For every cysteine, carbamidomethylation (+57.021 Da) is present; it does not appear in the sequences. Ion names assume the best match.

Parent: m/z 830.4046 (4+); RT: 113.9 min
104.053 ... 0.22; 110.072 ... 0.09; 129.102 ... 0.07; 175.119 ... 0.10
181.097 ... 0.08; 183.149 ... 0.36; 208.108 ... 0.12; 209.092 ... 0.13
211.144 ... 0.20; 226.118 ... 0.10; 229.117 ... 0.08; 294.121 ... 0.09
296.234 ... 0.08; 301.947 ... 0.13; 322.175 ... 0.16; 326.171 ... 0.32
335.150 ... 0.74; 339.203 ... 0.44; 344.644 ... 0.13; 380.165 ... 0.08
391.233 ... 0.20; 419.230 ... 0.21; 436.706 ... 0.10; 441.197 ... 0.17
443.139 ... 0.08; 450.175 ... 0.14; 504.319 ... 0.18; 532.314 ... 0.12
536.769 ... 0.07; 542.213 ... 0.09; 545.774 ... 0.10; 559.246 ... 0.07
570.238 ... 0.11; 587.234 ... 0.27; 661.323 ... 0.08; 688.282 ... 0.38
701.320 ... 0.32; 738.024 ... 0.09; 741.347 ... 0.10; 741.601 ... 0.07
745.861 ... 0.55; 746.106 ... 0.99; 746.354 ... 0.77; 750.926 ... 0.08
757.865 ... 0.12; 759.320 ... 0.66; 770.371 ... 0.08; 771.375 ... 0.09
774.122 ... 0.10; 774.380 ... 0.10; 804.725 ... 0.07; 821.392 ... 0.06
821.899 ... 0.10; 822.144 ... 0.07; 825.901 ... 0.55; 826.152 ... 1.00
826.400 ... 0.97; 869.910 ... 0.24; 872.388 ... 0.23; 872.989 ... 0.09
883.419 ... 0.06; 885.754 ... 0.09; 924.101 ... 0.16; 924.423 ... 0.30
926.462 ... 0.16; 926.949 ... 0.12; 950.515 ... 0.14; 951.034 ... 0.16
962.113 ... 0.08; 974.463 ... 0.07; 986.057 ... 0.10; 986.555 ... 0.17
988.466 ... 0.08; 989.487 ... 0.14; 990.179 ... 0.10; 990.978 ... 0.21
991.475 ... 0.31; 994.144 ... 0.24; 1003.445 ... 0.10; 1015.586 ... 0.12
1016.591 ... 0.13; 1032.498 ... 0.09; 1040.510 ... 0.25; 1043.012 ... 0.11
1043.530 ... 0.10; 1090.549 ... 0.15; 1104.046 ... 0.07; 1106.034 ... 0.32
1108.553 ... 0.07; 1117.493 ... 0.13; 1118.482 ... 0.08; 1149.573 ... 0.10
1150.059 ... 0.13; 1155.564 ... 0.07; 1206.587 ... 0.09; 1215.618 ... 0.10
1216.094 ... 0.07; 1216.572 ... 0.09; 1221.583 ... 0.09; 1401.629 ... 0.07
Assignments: 175.119 is y1 +R, 335.150 is y2 +C, 450.175 is y3 +D, 587.234 is y4 +H, 294.121 is y4++, 688.282 is y5 +T, 344.644 is y5++, 759.320 is y6 +A, 380.165 is y6++, 436.706 is y7++ +L, 1003.445 is y8 +M, 1117.493 is y9 +N, 559.246 is y9++, 1216.572 is y10 +V, 1401.629 is y12 +GQ, 701.320 is y12++, 757.865 is y13++ +L, 826.400 is y14++ +H, 869.910 is y15++ +S, 926.462 is y16++ +I, 990.978 is y17++ +E, 1040.510 is y18++ +V, 1106.034 is y19++ +M, 1155.564 is y20++ +V, 885.754 is y23+++ +DET, 924.101 is y24+++ +D, 994.144 is y26+++ +PL, 774.122 is y27++++ +L, 226.118 is b2 +QP, 339.203 is b3 +L, 1108.553 is b10, 208.108 is b2-H2O, 209.092 is b2-NH3, 322.175 is b3-NH3, 419.230 is b4-NH3, 532.314 is b5-NH3, 991.475 is b9-H2O, 1090.549 is b10-H2O, 1221.583 is b11-H2O, 1043.012 is b19-H2O++, 1043.530 is b19-NH3++, 1149.573 is b21-H2O++, 1150.059 is b21-NH3++, 825.901 is precursor-H2O++++, 826.152 is precursor-NH3++++, 183.149 is PL-CO internal, 211.144 is PL internal, 229.117 is LD internal, 326.171 is PLD internal, 441.197 is PLDD internal, 570.238 is PLDDE internal, 104.053 is M immonium, 110.072 is H immonium
Candidate sequences:
- QPLPLDDETVMVEISHLGQVNMLATHDCR, confident
Elemental formula: C140H228N40O47S3; Precursor error: +1.5 ppm; Explained intensity: 63%; Neutral mass: 3317.589 Da; Order taken from the database: Q1-P2, P4-L5, D7-T9, G18-Q19

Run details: Source species: Arabidopsis thaliana. The digesting enzyme was trypsin. Instrument = Q Exactive HF; fragmentation = HCD.